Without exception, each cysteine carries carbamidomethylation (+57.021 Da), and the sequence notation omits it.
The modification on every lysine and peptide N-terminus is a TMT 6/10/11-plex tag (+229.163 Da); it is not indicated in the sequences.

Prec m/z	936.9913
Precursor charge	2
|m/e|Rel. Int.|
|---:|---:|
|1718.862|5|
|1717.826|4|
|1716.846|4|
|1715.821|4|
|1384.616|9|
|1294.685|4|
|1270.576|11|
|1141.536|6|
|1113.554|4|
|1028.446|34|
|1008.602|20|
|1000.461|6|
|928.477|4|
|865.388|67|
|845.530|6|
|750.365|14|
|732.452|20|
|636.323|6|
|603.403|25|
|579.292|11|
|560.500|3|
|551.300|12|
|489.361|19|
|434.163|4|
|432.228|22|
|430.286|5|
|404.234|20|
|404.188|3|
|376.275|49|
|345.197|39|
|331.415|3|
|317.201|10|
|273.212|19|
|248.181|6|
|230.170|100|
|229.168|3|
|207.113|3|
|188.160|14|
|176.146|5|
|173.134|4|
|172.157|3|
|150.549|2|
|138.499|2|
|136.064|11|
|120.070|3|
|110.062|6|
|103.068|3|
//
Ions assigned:
m/z 376.275: y1+ +K
m/z 489.361: y2+ +L
m/z 603.403: y3+ +N
m/z 732.452: y4+ +E
m/z 845.530: y5+ +I
m/z 1008.602: y6+ +Y
m/z 1294.685: y9+ +GND
m/z 345.197: b1+ +D
m/z 432.228: b2+ +S
m/z 579.292: b3+ +F
m/z 636.323: b4+ +G
m/z 750.365: b5+ +N
m/z 865.388: b6+ +D
m/z 1028.446: b7+ +Y
m/z 1141.536: b8+ +I
m/z 1270.576: b9+ +E
m/z 1384.616: b10+ +N
m/z 317.201: a1+
m/z 404.234: a2+
m/z 551.300: a3+
m/z 1000.461: a7+
m/z 928.477: parent-NH3++
m/z 230.170: tag ion
ID: DSFGNDYIENLK
Assignment confidence: 99%
Mods: only the fixed ones
Elemental formula: C78[13C]8H131N17[15N]2O27
Precursor error: +0.5 ppm
Intensity explained: 81%
Cleavages seen: 11 of 11

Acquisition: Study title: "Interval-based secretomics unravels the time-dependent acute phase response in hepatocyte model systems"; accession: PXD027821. The sample is from Homo sapiens. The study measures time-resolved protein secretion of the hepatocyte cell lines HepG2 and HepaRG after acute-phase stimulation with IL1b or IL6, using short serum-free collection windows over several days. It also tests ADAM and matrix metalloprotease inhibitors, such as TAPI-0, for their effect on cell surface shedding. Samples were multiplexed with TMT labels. Recorded for this sample: material: secretome (cell culture supernatant). Cleaved with trypsin. Measured on Q Exactive.